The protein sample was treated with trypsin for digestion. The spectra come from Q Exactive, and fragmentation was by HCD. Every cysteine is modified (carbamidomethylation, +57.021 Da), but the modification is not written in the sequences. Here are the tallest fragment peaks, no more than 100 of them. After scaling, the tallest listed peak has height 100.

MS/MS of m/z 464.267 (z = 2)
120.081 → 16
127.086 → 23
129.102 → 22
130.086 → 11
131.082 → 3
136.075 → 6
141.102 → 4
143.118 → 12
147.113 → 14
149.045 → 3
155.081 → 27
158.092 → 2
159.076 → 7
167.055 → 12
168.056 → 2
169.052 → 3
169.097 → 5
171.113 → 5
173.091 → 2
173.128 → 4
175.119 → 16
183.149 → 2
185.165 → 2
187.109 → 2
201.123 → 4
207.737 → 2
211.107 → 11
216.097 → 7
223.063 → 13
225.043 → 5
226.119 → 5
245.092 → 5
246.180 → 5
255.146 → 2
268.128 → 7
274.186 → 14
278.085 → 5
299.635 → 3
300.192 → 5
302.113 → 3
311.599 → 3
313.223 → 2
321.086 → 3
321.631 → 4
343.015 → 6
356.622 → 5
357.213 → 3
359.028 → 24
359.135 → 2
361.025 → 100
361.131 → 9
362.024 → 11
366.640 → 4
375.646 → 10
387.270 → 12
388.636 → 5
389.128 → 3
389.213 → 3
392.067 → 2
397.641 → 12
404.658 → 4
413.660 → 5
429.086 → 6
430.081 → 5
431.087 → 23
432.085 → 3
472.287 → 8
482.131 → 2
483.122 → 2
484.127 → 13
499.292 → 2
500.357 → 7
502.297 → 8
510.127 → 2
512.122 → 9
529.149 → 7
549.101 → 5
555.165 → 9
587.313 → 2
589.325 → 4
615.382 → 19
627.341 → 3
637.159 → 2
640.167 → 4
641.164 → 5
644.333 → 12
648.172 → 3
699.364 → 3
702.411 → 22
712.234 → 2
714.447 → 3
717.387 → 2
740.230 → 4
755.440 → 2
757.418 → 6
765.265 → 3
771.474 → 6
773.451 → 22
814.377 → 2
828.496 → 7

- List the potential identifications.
  - GPASLDVLR [99%]

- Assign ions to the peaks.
  175.119 y1, 387.270 y3, 502.297 y4, 615.382 y5, 702.411 y6, 773.451 y7, 155.081 b2, 226.119 b3, 158.092 y1-NH3, 755.440 y7-H2O, 127.086 a2

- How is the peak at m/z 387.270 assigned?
  m/z 387.270 is assigned as y3, that is, the last 3 residues (VLR), charge 1+.

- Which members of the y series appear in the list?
  y1, y3, y4, y5, y6 and y7.